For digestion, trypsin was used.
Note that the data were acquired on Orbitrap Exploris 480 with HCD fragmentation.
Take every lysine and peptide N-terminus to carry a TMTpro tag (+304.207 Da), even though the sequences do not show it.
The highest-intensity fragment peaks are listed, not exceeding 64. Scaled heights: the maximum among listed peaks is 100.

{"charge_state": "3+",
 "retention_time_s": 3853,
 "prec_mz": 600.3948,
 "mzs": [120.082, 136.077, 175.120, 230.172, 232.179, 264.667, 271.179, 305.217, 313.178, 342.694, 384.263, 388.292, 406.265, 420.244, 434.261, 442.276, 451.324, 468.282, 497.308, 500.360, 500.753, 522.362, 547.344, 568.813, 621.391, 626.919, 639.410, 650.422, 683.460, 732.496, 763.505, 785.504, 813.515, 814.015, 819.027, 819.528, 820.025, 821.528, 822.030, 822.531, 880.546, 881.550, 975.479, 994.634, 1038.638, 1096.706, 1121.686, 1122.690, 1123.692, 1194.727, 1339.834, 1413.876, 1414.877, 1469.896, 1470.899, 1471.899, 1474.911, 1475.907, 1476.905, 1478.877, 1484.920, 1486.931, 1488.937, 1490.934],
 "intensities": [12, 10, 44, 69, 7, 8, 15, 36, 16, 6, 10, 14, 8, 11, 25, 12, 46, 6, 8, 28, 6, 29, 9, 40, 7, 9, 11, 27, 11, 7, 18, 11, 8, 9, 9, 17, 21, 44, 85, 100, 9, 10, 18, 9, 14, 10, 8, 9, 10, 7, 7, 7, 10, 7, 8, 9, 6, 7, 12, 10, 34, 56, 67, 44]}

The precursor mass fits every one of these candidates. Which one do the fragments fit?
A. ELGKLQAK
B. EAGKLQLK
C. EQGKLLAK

Choice A, ELGKLQAK. Tally of matched b and y ions: 9 for A, 4 for B and 5 for C.

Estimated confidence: 99%
Annotation: 305.217 -> whole tag, 406.265 -> a1, 434.261 -> b1, 451.324 -> y1, 522.362 -> y2, 547.344 -> b2, 626.919 -> y6(2+), 639.410 -> b6(2+), 650.422 -> y3, 683.460 -> y7(2+), 763.505 -> y4